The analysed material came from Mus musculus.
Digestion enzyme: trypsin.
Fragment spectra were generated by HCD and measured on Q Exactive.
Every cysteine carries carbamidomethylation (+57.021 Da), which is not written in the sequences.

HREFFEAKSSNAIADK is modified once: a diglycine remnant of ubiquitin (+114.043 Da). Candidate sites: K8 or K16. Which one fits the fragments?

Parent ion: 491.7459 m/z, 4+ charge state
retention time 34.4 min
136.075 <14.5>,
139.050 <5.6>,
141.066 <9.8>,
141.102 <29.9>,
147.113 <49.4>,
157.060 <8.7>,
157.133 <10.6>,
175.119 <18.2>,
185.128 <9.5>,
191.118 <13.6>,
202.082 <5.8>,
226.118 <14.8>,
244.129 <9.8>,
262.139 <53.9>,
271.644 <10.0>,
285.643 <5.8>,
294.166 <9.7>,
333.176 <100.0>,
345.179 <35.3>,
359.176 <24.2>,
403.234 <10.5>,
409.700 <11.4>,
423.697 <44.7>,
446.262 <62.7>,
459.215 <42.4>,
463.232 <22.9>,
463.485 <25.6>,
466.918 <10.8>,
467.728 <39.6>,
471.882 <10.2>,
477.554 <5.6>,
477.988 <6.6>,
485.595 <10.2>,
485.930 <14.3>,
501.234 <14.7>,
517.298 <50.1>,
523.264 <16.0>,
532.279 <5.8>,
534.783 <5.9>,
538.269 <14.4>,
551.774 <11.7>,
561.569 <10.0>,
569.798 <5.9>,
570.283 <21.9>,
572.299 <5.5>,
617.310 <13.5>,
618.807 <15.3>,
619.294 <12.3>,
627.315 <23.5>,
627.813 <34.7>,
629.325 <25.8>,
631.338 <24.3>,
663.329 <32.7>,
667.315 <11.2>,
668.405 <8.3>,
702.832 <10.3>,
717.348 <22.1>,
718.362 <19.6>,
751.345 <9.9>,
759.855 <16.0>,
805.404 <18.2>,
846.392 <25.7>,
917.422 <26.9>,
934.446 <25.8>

The modification lies on K8, hence HREFFEAK(+114.04)SSNAIADK. Agreement with y2 at 262.139, y3 at 333.176 and y4 at 446.262 is found for K8 but not for K16.

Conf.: 99%
Interpreted peaks: {"147.113": "y1", "262.139": "y2", "333.176": "y3", "446.262": "y4", "517.298": "y5", "631.338": "y6", "805.404": "y8", "294.166": "b2", "570.283": "b4", "285.643": "b4^2+", "717.348": "b5", "359.176": "b5^2+", "846.392": "b6", "423.697": "b6^2+", "917.422": "b7", "459.215": "b7^2+", "667.315": "b10^2+", "759.855": "b12^2+", "244.129": "y2-H2O", "751.345": "b12-NH3^2+", "157.133": "internal AI-CO", "185.128": "internal AI", "202.082": "internal SN"}